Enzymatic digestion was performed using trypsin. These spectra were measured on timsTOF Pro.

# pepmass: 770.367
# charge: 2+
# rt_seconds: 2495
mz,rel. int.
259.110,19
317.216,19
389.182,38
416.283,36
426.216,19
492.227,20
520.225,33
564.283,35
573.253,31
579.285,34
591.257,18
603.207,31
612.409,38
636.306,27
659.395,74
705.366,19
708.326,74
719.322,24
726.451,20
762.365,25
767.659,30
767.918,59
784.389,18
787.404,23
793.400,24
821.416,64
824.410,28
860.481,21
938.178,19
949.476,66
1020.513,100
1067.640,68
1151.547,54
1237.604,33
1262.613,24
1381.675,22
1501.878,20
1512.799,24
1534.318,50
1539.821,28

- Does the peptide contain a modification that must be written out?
  No modifications to list.

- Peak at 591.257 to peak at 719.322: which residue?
  Gap 128.065: glutamine (Q), residue mass 128.059.

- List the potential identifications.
  MGLSMAQLEEQFR
Confidence in the match: 99%

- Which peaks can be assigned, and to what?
  579.285,y4
708.326,y5
821.416,y6
949.476,y7
1020.513,y8
1151.547,y9
389.182,b4
520.225,b5
591.257,b6
719.322,b7
573.253,b6-H2O
492.227,a5

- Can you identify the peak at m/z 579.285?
  The signal at m/z 579.285 corresponds to y4, namely the last 4 residues (EQFR), charge 1+.

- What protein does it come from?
  HipA-family phosphatidylinositol 3/4-kinase (CCNA_02858, A0A0H3CA56), residues 302 to 314.

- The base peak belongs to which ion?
  The peak at m/z 1020.513 is y8: the last 8 residues (AQLEEQFR), charge 1+.

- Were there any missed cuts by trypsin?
  It has none.